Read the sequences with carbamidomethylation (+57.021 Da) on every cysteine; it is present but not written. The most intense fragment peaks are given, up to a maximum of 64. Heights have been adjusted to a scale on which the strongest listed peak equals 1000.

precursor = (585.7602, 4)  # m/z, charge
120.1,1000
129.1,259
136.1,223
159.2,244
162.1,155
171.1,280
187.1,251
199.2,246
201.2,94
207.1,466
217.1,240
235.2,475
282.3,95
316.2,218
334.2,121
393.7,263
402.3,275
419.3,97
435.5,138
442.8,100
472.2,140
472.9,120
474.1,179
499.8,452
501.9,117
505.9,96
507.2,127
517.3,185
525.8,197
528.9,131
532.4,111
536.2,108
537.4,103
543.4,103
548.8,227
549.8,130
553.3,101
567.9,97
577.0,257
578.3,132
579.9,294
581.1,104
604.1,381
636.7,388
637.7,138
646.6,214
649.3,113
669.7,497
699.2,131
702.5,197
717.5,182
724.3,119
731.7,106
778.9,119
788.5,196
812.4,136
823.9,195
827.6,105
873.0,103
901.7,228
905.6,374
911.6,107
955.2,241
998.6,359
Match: FSVVYAKCDSSPDS[+79.9663]AEDVRK
Probability: 99%
Explained intensity: 48%
Bond coverage: 8 of 19
Protein match: Alpha-2-HS-glycoprotein (AHSG, P02765)
Measured neutral mass: 2339.012 Da
Fragment assignments:
120.1 imm. F
129.1 y1-18
136.1 imm. Y
207.1 a2
217.1 b2-18 or b4^2
235.2 b2
316.2 b3-18
334.2 b3
402.3 y3
499.8 y9-98^2
517.3 y4
578.3 b5-18
636.7 y16^3
646.6 y5
649.3 b6-18
669.7 y17^3
717.5 y6
812.4 b14^2
873.0 y15^2
905.6 y16-98^2
998.6 y9-98

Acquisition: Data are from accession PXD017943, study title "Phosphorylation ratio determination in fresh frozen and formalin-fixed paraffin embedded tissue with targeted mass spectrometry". Taxon: Homo sapiens. Spectrometer: Orbitrap Fusion Lumos. MS2 resolution: low (0.5 m/z tolerance).